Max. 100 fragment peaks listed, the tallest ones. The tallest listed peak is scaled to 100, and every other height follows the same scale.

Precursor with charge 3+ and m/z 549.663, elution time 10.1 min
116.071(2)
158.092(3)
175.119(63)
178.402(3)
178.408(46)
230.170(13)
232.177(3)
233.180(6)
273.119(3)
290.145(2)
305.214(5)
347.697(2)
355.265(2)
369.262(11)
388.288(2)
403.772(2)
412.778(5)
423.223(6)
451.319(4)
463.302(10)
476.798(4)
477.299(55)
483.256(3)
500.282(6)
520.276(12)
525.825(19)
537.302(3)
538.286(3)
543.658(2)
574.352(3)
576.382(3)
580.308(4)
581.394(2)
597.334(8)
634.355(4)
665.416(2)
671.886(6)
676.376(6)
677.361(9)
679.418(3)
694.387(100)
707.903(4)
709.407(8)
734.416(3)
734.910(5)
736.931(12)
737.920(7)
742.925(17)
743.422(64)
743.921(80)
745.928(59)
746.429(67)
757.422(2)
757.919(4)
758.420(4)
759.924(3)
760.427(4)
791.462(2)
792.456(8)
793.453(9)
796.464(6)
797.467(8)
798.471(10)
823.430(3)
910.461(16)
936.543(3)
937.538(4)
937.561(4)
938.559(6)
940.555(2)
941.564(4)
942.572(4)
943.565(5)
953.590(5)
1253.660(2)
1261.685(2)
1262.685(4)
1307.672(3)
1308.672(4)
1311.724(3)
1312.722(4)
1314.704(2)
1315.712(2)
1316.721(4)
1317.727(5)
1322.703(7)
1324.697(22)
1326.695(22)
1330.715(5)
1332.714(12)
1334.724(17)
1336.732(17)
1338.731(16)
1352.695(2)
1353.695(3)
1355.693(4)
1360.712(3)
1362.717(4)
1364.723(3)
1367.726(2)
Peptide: [+304.2071]-K[+304.2071]SEPPPLDR
Assignment confidence: 0.99
Next best: none
PTMs: a TMTpro tag on the N-terminus and a TMTpro tag on K1; Formula: C61[13C]14H125N15[15N]4O21; Share of listed intensity explained: 35%; Bond coverage: 7 of 8; Protein match: Large ribosomal subunit protein mL37 (MRPL37, Q9BZE1); Neutral mass: 1645.967 Da
Fragment assignments: y6+ 694.39 | y1+ 175.12 | b3++ 477.30 | b4++ 525.83 | y8+ 910.46 | int PPPLD 520.28 | b8++ 736.93 | b1++ 369.26 | y6-NH3+ 677.36 | y5+ 597.33 | int PPLD 423.22 | y6-H2O+ 676.38 | y4+ 500.28 | b3+ 953.59 | b2++ 412.78 | tag ion 305.21 | y5-NH3+ 580.31 | y7+ 823.43 | y4-NH3+ 483.26 | y2-NH3+ 273.12 | y1-NH3+ 158.09 | b7++ 679.42 | b5++ 574.35 | y2+ 290.15 | b2-H2O++ 403.77 | prec-H2O+++ 543.66 | y6++ 347.70

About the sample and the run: Sample source (organism): Homo sapiens. Digested with trypsin. Fragmentation by HCD; spectra measured on Orbitrap Fusion Lumos.